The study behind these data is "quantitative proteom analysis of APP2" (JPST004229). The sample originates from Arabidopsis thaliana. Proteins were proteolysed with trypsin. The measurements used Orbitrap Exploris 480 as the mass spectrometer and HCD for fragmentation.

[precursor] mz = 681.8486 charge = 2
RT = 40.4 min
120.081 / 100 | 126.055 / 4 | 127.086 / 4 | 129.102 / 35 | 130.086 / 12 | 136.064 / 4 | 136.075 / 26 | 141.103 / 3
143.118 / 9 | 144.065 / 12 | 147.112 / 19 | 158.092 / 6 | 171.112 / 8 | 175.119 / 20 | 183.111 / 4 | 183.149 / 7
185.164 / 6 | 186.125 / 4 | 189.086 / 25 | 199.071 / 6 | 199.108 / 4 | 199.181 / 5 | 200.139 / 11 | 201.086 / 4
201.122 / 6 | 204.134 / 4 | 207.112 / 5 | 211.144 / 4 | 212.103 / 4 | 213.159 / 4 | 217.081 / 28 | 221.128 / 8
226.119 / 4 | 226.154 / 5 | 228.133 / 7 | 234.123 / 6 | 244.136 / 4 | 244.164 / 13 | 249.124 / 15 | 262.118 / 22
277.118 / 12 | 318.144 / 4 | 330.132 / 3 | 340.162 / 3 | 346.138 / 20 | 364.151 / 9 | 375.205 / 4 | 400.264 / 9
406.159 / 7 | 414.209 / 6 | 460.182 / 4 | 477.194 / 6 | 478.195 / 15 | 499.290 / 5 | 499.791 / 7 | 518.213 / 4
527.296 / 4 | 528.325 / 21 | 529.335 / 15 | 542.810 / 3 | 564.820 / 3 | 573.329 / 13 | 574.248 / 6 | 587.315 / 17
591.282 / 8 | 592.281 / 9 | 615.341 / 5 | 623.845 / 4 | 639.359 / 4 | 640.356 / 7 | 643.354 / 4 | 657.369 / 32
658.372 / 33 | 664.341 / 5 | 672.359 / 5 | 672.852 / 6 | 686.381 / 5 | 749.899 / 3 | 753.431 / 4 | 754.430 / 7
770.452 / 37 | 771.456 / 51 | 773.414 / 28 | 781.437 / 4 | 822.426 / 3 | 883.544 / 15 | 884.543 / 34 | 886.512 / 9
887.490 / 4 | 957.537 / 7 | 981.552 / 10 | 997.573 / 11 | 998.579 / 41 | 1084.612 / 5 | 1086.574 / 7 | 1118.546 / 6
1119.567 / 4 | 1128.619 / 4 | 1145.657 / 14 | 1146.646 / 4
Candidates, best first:
1. FEEAISVPVSER, probability 99%
Bond coverage: 7 of 11; Measured neutral mass: 1361.683 Da
Labelled peaks:
120.081,immonium F
158.092,y1-NH3
175.119,y1
249.124,a2
277.118,b2
330.132,int. EEA
406.159,b3
477.194,b4
587.315,y5
672.852,p-H2O++
686.381,y6
773.414,y7
886.512,y8
957.537,y9
1086.574,y10